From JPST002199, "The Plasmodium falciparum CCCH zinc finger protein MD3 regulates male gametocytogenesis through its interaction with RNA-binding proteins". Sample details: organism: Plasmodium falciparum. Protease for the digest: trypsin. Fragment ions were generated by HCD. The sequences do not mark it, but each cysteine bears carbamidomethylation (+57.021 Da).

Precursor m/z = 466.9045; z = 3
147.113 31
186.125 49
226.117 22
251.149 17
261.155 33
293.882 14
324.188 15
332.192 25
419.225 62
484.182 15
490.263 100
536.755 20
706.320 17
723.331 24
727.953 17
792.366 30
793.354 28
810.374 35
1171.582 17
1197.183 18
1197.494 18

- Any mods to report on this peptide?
  No modifications to list.

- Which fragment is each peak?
  147.113 is y1, 261.155 is y2, 332.192 is y3, 419.225 is y4, 490.263 is y5, 536.755 is y11++, 810.374 is b8, 706.320 is b7-NH3, 792.366 is b8-H2O, 793.354 is b8-NH3, 186.125 is a2, 251.149 is internal-IH

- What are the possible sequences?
  NVIHGSDSVASANK [99%]